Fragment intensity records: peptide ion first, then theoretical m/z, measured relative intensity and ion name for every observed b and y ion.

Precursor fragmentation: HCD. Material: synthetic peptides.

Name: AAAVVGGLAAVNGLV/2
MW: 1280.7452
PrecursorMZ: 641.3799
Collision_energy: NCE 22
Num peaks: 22
118.086 9 y1
143.081 3 b2
214.119 14 b3
231.170 9 y2
288.192 6 y3
313.187 41 b4
402.235 8 y4
412.255 37 b5
469.277 12 b6
501.303 6 y5
526.298 84 b7
572.340 9 y6
639.382 19 b8
643.377 13 y7
710.420 18 b9
781.457 19 b10
870.504 19 y10
880.525 21 b11
969.573 17 y11
994.568 9 b12
1051.589 100 b13
1164.674 8 b14

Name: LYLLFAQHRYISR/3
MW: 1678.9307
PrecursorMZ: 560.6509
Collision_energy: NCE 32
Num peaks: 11
175.119 5 y1
277.155 26 b2
390.239 6 b3
480.262 2 y7 2+
515.781 11 y8 2+
538.298 2 y4
589.315 42 y9 2+
645.857 55 y10 2+
694.399 4 y5
702.399 100 y11 2+
783.931 31 y12 2+

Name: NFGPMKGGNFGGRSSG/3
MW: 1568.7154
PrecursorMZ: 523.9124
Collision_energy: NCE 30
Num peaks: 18
260.627 2 y6 2+
262.119 18 b2
319.140 4 b3
334.162 3 y7 2+
463.226 6 y5
512.252 19 y11 2+
520.247 28 y6
577.772 4 y12 2+
626.299 28 y13 2+
654.809 100 y14 2+
667.316 9 y7
728.344 7 y15 2+
789.371 2 b8
838.380 3 y9
895.402 23 y10
903.414 2 b9
1023.497 5 y11
1154.537 2 y12

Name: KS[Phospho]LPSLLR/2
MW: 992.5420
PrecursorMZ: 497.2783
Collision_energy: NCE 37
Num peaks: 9
175.119 20 y1
288.203 4 y2
293.190 17 y5 2+
296.101 5 b2
401.287 3 y3
488.319 9 y4
585.372 100 y5
698.456 53 y6
865.454 2 y7

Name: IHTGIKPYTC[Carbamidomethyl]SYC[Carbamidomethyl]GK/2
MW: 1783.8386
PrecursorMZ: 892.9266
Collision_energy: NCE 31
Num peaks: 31
147.113 4 y1
204.134 16 y2
251.150 80 b2
352.198 26 b3
364.165 35 y3
409.219 23 b4
522.303 34 b5
527.228 12 y4
614.260 10 y5
629.816 4 b11 2+
650.398 17 b6
711.348 3 b12 2+
717.331 1 y12 2+
767.855 36 y13 2+
774.291 10 y6
791.363 5 b13 2+
819.874 3 b14 2+
836.385 36 y14 2+
875.339 13 y7
910.515 3 b8
1011.562 3 b9
1038.402 5 y8
1135.455 100 y9
1171.593 6 b10
1258.625 3 b11
1263.550 34 y10
1376.634 5 y11
1421.688 8 b12
1433.655 26 y12
1534.703 32 y13
1581.719 3 b13

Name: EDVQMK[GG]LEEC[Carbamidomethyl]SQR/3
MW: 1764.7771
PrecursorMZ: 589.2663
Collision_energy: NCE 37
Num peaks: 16
175.119 26 y1
245.077 37 b2
275.624 3 y4 2+
303.178 11 y2
344.145 6 b3
390.210 39 y3
472.204 6 b4
550.240 70 y4
582.277 7 y8 2+
603.244 3 b5
647.798 2 y9 2+
679.283 92 y5
808.325 100 y6
921.409 78 y7
1163.547 11 y8
1294.588 5 y9

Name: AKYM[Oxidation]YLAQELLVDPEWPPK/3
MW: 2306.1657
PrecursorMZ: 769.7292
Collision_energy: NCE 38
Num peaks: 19
147.113 8 y1
200.139 4 b2
244.166 28 y2
341.218 100 y3
377.200 3 y6 2+
429.215 1 b7 2+
510.238 5 b4
527.298 12 y4
557.766 4 b9 2+
673.301 5 b5
753.393 27 y6
786.385 9 b6
857.423 8 b7
868.420 7 y7
967.488 7 y8
985.481 6 b8
1080.572 5 y9
1114.524 9 b9
1227.608 2 b10

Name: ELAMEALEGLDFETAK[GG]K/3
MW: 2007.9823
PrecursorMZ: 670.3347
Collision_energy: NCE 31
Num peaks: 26
147.113 37 y1
243.134 53 b2
314.171 44 b3
389.251 37 y2
445.212 9 b4
460.288 28 y3
476.740 9 y7 2+
561.336 89 y4
561.793 14 y9 2+
574.254 10 b5
626.314 18 y10 2+
645.291 33 b6
682.856 21 y11 2+
690.378 74 y5
718.375 29 y12 2+
758.375 30 b7
782.896 27 y13 2+
837.446 59 y6
848.417 25 y14 2+
883.935 19 y15 2+
944.439 10 b9
952.473 100 y7
1065.557 23 y8
1122.579 71 y9
1251.622 38 y10
1364.706 11 y11

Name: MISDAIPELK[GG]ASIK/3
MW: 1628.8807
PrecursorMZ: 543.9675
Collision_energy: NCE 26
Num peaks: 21
147.113 3 y1
245.132 16 b2
260.197 1 y2
332.164 1 b3
347.229 2 y3
387.248 3 y6 2+
418.266 5 y4
447.191 2 b4
500.295 100 y8 2+
518.228 22 b5
556.837 4 y9 2+
592.356 1 y10 2+
631.312 8 b6
649.869 1 y11 2+
660.404 8 y5
693.385 22 y12 2+
749.927 5 y13 2+
773.488 8 y6
857.407 1 b8
902.531 5 y7
999.583 58 y8

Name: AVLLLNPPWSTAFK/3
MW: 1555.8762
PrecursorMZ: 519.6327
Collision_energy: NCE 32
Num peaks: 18
147.113 22 y1
171.113 77 b2
183.113 8 y3 2+
284.197 41 b3
294.181 12 y2
397.281 19 b4
418.719 21 y7 2+
466.266 2 y4
467.245 100 y8 2+
510.365 7 b5
524.267 5 y9 2+
553.298 6 y5
624.408 8 b6
739.377 9 y6
836.430 24 y7
933.483 35 y8
1047.526 6 y9
1160.610 2 y10

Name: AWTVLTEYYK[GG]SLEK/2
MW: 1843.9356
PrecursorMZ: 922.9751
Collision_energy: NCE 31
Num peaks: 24
147.113 5 y1
258.124 51 b2
276.155 7 y2
359.171 50 b3
389.239 4 y3
458.240 14 b4
476.271 26 y4
571.324 4 b5
637.817 4 y9 2+
685.343 5 b10 2+
694.359 9 y10 2+
718.409 23 y5
743.893 4 y11 2+
785.401 8 b12 2+
794.417 4 y12 2+
881.473 29 y6
964.477 3 b8
1044.536 51 y7
1173.579 40 y8
1274.626 100 y9
1369.679 8 b10
1387.710 67 y10
1486.779 18 y11
1587.826 16 y12

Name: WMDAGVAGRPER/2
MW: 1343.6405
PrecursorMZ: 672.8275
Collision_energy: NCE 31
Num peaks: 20
175.119 21 y1
318.127 4 b2
392.725 1 y7 2+
401.214 11 y3
421.236 3 y8 2+
433.154 5 b3
456.754 100 y9 2+
504.191 1 b4
514.268 11 y10 2+
561.213 1 b5
579.788 8 y11 2+
614.337 3 y5
660.281 2 b6
685.374 6 y6
841.464 4 y8
912.501 3 y9
944.441 6 b9
1027.528 7 y10
1158.568 2 y11
1170.536 9 b11